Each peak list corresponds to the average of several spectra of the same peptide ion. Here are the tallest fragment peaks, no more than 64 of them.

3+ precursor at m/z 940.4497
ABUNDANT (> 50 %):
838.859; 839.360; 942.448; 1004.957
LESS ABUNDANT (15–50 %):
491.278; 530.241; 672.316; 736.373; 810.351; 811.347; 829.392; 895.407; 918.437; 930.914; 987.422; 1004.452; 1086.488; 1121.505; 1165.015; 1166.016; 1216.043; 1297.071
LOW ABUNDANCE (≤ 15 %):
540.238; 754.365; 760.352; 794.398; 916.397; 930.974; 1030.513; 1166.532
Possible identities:
1. IIYTSSFFAIGPTDGYVADETQMHR - firm
PTMs: none
Chemical formula: C127H187N31O40S
Calculated monoisotopic mass: 2818.3272 Da
Fragment annotation: 491.278 -> b4; 672.316 -> y5; 794.398 -> b7-H2O; 810.351 -> y14^2; 838.859 -> y15^2; 839.360 -> y15^2+i; 895.407 -> y16^2; 930.914 -> y17^2; 987.422 -> y8; 1004.452 -> y18^2; 1004.957 -> y18^2+i; 1030.513 -> b9; 1086.488 -> y9; 1121.505 -> y20^2; 1165.015 -> y21^2; 1297.071 -> y23^2

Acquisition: The biological source of the sample is Zea mays. The fragments were produced by CID.